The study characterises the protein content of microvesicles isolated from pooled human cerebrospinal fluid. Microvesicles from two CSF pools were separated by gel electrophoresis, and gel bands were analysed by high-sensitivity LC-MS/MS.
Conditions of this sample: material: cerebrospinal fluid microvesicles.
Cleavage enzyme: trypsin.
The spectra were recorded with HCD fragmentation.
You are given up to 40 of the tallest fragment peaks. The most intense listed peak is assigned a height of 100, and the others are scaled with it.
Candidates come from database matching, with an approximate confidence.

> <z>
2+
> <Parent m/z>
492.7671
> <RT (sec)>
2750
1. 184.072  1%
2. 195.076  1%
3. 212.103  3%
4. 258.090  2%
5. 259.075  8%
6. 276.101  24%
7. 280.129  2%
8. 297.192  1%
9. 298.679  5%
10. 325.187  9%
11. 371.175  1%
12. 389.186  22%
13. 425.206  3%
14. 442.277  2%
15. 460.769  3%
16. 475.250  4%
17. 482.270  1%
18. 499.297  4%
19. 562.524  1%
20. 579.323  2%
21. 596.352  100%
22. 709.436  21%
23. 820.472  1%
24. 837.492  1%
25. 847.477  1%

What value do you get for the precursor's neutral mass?
The neutral mass is 983.520 Da, from (m/z − 1.00728) × 2.

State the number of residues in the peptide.
The peptide has 9 residues.

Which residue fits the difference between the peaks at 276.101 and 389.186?
The gap amounts to 113.085; the matching residue is leucine or isoleucine (L/I) at residue mass 113.084.

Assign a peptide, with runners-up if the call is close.
M(ox)QLPGPGLR [99%]

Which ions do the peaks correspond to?
212.103: b2-CH4SO | 258.090: b2-H2O | 259.075: b2-NH3 | 276.101: b2 | 298.679: y6^2 | 325.187: b3-CH4SO | 371.175: b3-H2O | 389.186: b3 | 442.277: y4 | 460.769: parent-CH4SO^2 | 482.270: y5-NH3 | 499.297: y5 | 579.323: y6-NH3 | 596.352: y6 | 709.436: y7 | 820.472: y8-NH3 | 837.492: y8